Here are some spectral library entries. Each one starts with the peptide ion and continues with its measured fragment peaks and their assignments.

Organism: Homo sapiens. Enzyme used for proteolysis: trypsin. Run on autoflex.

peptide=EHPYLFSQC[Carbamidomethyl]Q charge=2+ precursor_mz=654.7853
	[249.099]=2229 [b2-18]
	[267.108]=1921 [b2]
	[289.093]=5112 [y2-18]
	[307.104]=6094 [y2]
	[319.157]=1608
	[435.164]=2422 [y3]
	[489.746]=1786
	[490.248]=5127
	[492.732]=2563 [b8-18(2+)]
	[493.282]=2314
	[505.166]=2057 [y4-17]
	[522.200]=1707 [y4]
	[523.197]=1357 [FSQC[Carbamidomethyl] internal]
	[527.228]=4236
	[533.277]=1393
	[582.245]=1608
	[591.300]=1608
	[601.274]=2979
	[608.308]=2671 [PYLFS internal]
	[640.305]=10000 [b5]
	[645.298]=2129
	[645.801]=2192
	[646.292]=1393
	[705.345]=1650
	[719.355]=1486
	[736.364]=1829 [PYLFSQ internal]
	[759.376]=4080 [a6]
	[770.391]=1586
	[784.388]=2122
	[787.374]=9248 [b6]
	[856.396]=3271 [b7-18]
	[874.405]=4707 [b7]
	[891.430]=1707
	[978.495]=2700
	[979.489]=4792
	[980.461]=1586
	[984.450]=4856 [b8-18]
	[1002.464]=4951 [b8]
	[1003.469]=6294
	[1004.457]=1458
Conf.: secure, 99%

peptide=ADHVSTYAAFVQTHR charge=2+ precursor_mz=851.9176
	[296.138]=1678 [a3]
	[324.128]=10000 [b3]
	[381.159]=1396
	[395.203]=1749 [a4]
	[423.198]=8948 [b4]
	[510.229]=1952 [b5]
	[511.227]=3186
	[527.265]=1749
	[541.280]=1659 [y4]
	[575.254]=1891
	[593.263]=4895 [b6-18]
	[593.277]=1305
	[611.280]=1901 [b6]
	[640.329]=1314
	[640.351]=1801 [y5]
	[707.323]=1749
	[756.331]=2760 [b7-18]
	[758.885]=3438 [y13(2+)]
	[759.378]=3883
	[774.329]=1446
	[774.348]=1911 [b7]
	[787.418]=5371 [y6]
	[816.391]=2234 [y14(2+)]
	[833.908]=1982
	[834.924]=1305
	[835.407]=1405
	[842.904]=3964 [p-18(2+)]
	[844.916]=1537
	[845.375]=3985 [b8]
	[858.455]=4572 [y7]
	[898.399]=1962 [b9-18]
	[929.494]=6320 [y8]
	[959.587]=1588
	[1092.558]=4430 [y9]
	[1193.596]=1305 [y10]
	[1193.616]=2346
	[1280.633]=7161 [y11]
	[1280.668]=1426
	[1281.634]=8060 [y11 iso1]
	[1379.720]=1446 [y12]
Conf.: secure, 99%

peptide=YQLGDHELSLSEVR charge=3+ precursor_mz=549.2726
	[275.194]=787
	[292.123]=750
	[310.110]=856
	[427.178]=745
	[439.149]=915
	[455.222]=905
	[469.907]=894
	[490.252]=1085
	[490.264]=2749 [y4]
	[496.620]=920
	[524.250]=819
	[525.299]=718
	[535.292]=1345 [y9(2+)]
	[541.693]=771
	[601.304]=723
	[603.342]=2388 [y5]
	[607.312]=745
	[621.311]=5317 [y11(2+)]
	[622.794]=856
	[626.808]=867
	[637.326]=989
	[668.812]=776
	[668.841]=1080 [y12-18(2+)]
	[669.351]=771 [y12-17(2+)]
	[677.848]=10000 [y12(2+)]
	[678.365]=963
	[679.358]=2021
	[687.330]=862
	[690.371]=4287 [y6]
	[691.388]=830
	[732.869]=3611 [y13-18(2+)]
	[733.365]=5771 [y13-17(2+)]
	[741.879]=2351 [y13(2+)]
	[752.355]=995
	[803.460]=4214 [y7]
	[804.477]=723
	[815.325]=745
	[863.380]=1313
	[932.506]=3767 [y8]
	[1025.480]=963 [b9-18]
Conf.: secure, 99%